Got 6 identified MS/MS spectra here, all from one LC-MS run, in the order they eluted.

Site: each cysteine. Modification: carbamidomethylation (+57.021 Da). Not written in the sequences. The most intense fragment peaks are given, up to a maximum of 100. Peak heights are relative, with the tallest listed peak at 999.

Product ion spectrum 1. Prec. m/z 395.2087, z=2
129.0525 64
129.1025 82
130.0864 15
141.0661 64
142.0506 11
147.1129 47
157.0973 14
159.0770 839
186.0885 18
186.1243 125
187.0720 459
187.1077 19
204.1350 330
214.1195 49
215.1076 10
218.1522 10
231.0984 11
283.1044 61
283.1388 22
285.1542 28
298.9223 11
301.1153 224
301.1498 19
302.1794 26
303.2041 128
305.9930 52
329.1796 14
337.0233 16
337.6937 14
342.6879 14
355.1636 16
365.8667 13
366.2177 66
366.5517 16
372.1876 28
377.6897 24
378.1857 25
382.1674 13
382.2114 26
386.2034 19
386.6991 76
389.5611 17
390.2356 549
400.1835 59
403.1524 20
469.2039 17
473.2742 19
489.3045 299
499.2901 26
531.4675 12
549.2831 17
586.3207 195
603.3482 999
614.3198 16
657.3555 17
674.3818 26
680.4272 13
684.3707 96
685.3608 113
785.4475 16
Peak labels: y1 (147.1129), y2 (204.1350), y3 (303.2041), y4 (390.2356), y5 (489.3045), y6 (603.3482), y6++ (302.1794), y7 (674.3818), y7++ (337.6937), b2 (187.0720), b3 (301.1153), b4 (400.1835), y1-H2O (129.1025), y1-NH3 (130.0864), y2-H2O (186.1243), y2-NH3 (187.1077), y6-NH3 (586.3207), y7-NH3 (657.3555), y7-NH3++ (329.1796), b3-H2O (283.1044), b5-H2O (469.2039), a2 (159.0770), a4 (372.1876), precursor-H2O++ (386.2034), precursor-NH3++ (386.6991), internal-VG (157.0973), internal-AN (186.0885), internal-NV (214.1195), internal-NVS-H2O (283.1388), internal-ANV (285.1542), internal-NVS (301.1498)
Call: DANVSVGK [99%]
Modified residues: none | Calculated monoisotopic mass: 788.4028 Da | Intensity explained: 85% | Bonds covered: 7 of 7

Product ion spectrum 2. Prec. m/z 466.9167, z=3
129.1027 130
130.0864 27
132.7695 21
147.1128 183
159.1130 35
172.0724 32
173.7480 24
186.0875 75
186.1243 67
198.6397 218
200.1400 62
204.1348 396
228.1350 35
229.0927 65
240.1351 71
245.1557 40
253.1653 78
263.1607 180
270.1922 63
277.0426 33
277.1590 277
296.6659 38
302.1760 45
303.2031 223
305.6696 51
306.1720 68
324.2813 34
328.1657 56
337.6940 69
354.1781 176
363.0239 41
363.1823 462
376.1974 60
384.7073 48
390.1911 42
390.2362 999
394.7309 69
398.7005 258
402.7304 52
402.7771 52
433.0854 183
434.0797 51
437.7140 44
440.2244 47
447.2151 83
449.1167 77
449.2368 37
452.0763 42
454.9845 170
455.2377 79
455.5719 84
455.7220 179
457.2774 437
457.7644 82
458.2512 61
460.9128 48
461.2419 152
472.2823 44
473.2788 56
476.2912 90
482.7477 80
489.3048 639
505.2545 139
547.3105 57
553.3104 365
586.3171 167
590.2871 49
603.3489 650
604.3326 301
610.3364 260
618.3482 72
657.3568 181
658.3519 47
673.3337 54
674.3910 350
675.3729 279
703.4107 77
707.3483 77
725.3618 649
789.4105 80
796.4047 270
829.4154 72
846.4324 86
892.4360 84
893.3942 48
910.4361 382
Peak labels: y1 (147.1128), y2 (204.1348), y3 (303.2031), y4 (390.2362), y5 (489.3048), y5++ (245.1557), y6 (603.3489), y6++ (302.1760), y7 (674.3910), y7++ (337.6940), y8 (789.4105), y9 (846.4324), b2 (270.1922), b5 (553.3104), b5++ (277.1590), b6 (610.3364), b6++ (305.6696), b7 (725.3618), b7++ (363.1823), b8 (796.4047), b8++ (398.7005), b9 (910.4361), b9++ (455.7220), b10++ (505.2545), y1-H2O (129.1027), y1-NH3 (130.0864), y2-H2O (186.1243), y5-NH3 (472.2823), y6-NH3 (586.3171), y7-NH3 (657.3568), y9-NH3 (829.4154), b2-NH3 (253.1653), b6-H2O++ (296.6659), b7-H2O (707.3483), b7-H2O++ (354.1781), b8-NH3++ (390.1911), b9-H2O (892.4360), b9-NH3++ (447.2151), precursor-H2O+++ (460.9128), precursor-NH3+++ (461.2419), internal-AN (186.0875), internal-RGPE (440.2244)
Call: LRGPEGDANVSVGK [99%]
Modified residues: none | Calculated monoisotopic mass: 1397.7263 Da | Intensity explained: 70% | Bonds covered: 10 of 13

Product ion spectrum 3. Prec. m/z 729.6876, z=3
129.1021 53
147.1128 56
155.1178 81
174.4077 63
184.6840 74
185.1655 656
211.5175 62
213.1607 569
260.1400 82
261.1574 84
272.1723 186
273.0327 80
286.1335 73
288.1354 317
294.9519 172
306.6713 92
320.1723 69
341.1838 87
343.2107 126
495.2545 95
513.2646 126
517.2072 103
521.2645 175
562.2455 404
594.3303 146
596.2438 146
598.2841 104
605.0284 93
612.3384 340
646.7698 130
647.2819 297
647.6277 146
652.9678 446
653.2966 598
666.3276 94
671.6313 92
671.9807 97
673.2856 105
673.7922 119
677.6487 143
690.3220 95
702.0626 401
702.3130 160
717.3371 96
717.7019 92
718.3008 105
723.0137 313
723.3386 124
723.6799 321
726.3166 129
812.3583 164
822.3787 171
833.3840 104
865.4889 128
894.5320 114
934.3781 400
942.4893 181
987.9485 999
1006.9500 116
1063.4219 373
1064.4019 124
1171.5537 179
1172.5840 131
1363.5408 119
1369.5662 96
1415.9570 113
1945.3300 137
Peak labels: y1 (147.1128), y2 (261.1574), y5 (562.2455), y8 (934.3781), y9 (1063.4219), y10++ (596.2438), y11++ (646.7698), y12 (1363.5408), y19++ (987.9485), b2 (213.1607), y1-H2O (129.1021), y6-NH3 (673.2856), a2 (185.1655), precursor-H2O+++ (723.6799), internal-PGSV (341.1838), internal-PGSVAT (513.2646)
Call: VLPGSVATVATQEDEQGDENK [90%]
Modified residues: none | Calculated monoisotopic mass: 2186.0339 Da | Intensity explained: 37% | Bonds covered: 9 of 20

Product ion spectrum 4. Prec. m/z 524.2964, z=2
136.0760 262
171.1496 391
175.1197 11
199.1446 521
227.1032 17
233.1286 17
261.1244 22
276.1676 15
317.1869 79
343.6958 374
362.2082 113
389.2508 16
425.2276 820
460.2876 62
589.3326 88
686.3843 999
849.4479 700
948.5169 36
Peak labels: y1 (175.1197), y2 (276.1676), y3 (389.2508), y4 (460.2876), y5 (589.3326), y6 (686.3843), y6++ (343.6958), y7 (849.4479), y7++ (425.2276), y8 (948.5169), b2 (199.1446), b3 (362.2082), a2 (171.1496), internal-PE (227.1032), internal-YP-CO (233.1286), internal-YP (261.1244), immonium Y (136.0760)
Call: VVYPEALTR [99%]
Modified residues: none | Calculated monoisotopic mass: 1046.5760 Da | Intensity explained: 98% | Bonds covered: 8 of 8

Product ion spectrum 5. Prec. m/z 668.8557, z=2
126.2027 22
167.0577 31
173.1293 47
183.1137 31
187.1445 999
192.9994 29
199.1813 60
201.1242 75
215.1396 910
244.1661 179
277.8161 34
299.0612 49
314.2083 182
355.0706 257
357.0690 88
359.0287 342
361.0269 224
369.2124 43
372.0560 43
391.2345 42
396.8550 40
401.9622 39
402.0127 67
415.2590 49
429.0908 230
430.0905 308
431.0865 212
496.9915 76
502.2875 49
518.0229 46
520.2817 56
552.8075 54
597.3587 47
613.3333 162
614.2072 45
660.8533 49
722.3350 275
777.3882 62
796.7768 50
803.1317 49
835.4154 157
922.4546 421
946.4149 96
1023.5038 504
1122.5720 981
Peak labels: y2 (244.1661), y3 (391.2345), y4 (520.2817), y6 (722.3350), y7 (835.4154), y8 (922.4546), y9 (1023.5038), y10 (1122.5720), b2 (215.1396), b3 (314.2083), b4 (415.2590), b5 (502.2875), b6-H2O (597.3587), a2 (187.1445), internal-VT-CO (173.1293), internal-VT-H2O (183.1137), internal-VT (201.1242)
Call: TIVTSISDEFPK [99%]
Modified residues: none | Calculated monoisotopic mass: 1335.6922 Da | Intensity explained: 64% | Bonds covered: 8 of 11

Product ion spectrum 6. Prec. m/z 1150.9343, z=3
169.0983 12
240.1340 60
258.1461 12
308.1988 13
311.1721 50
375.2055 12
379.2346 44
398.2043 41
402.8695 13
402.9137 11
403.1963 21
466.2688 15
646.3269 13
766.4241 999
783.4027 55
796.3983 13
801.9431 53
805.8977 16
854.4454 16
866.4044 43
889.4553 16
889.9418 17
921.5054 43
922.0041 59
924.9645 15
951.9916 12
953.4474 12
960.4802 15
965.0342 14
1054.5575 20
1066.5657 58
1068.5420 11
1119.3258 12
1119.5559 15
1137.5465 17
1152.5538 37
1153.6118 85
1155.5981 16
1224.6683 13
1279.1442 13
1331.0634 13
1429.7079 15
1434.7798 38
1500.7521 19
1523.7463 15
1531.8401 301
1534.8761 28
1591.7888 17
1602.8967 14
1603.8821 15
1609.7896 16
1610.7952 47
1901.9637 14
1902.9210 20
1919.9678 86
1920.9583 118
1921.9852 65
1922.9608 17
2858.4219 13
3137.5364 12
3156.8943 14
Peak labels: y10 (1066.5657), y11 (1153.6118), y12 (1224.6683), y14 (1434.7798), y15 (1531.8401), y15++ (766.4241), y16 (1602.8967), y16++ (801.9431), y19++ (921.5054), y20++ (965.0342), b3 (258.1461), b6 (646.3269), b8 (866.4044), b9 (953.4474), b11 (1137.5465), b16 (1609.7896), b20 (1919.9678), b3-H2O (240.1340), b4-H2O (403.1963), b11-H2O (1119.5559), b16-H2O (1591.7888), b20-H2O (1901.9637), b20-NH3 (1902.9210), internal-PA (169.0983), internal-PPL (308.1988), internal-PAAA (311.1721), internal-APPL (379.2346), internal-PPLAS (466.2688), y19++ iso1 (922.0041), b20 iso1 (1920.9583)
Call: GLSYPQGYSLASGQLSPAAAPPLASPSVFTSTLSK [90%]
Modified residues: none | Calculated monoisotopic mass: 3449.7719 Da | Intensity explained: 78% | Bonds covered: 13 of 34

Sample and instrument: Organism of origin: Homo sapiens. For these spectra the fragmentation method was HCD.